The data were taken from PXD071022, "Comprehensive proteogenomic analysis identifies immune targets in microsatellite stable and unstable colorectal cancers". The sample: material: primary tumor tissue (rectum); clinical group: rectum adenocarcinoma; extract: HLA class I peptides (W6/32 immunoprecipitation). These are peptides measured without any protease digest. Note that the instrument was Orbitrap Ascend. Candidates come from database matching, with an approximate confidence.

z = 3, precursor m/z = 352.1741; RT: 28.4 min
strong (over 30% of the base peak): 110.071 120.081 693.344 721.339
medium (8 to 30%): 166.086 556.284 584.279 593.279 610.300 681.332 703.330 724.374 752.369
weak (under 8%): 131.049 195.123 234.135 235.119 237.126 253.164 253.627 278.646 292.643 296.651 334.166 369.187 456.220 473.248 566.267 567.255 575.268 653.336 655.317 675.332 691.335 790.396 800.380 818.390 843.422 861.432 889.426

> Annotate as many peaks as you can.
{"110.071": "H immonium", "120.081": "F immonium", "166.086": "y1", "235.119": "b2", "237.126": "y2", "253.627": "b4 2+", "369.187": "int(PDR)", "456.220": "int(PDRS)", "575.268": "b5-H2O", "584.279": "int(PDRSQ)", "593.279": "b5", "681.332": "int(PDRSQP)", "693.344": "a6", "703.330": "b6-H2O", "721.339": "b6", "790.396": "a7", "800.380": "b7-H2O", "818.390": "b7", "861.432": "a8", "889.426": "b8"}

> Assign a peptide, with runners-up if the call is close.
HPDRSQPAF (very strong)

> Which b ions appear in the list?
b2, b4, b5, b6, b7 and b8.

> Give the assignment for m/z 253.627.
The peak at m/z 253.627 is the ion b4 2+, which here means the first 4 residues (HPDR), charge 2+.

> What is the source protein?
Cyclic AMP-dependent transcription factor ATF-6 beta (ATF6B, Q99941), residues 573 to 581.